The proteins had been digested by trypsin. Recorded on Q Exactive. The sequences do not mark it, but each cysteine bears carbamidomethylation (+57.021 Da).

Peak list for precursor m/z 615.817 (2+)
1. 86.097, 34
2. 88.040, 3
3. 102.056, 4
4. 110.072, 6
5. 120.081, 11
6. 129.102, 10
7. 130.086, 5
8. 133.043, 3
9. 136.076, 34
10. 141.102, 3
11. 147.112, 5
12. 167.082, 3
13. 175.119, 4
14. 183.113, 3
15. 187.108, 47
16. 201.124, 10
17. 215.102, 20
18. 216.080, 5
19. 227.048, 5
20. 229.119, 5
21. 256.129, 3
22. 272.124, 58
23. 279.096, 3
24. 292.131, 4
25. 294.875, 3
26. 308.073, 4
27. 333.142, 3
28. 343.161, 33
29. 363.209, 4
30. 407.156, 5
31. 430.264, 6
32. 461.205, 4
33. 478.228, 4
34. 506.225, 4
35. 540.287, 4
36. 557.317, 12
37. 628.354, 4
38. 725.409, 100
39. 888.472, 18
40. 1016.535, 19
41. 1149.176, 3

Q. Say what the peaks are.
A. 175.119 [y1 +R] | 557.317 [y4 +PWV] | 628.354 [y5 +A] | 725.409 [y6 +P] | 363.209 [y6^2] | 888.472 [y7 +Y] | 1016.535 [y9 +GA] | 215.102 [b2 +DV] | 272.124 [b3 +G] | 343.161 [b4 +A] | 506.225 [b5 +Y] | 540.287 [y4-NH3] | 88.040 [a1] | 187.108 [a2] | 478.228 [a5] | 292.131 [int(GAY)] | 136.076 [Y immonium]

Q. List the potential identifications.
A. DVGAYPAPWVR, 0.99

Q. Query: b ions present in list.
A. b2, b3, b4 and b5.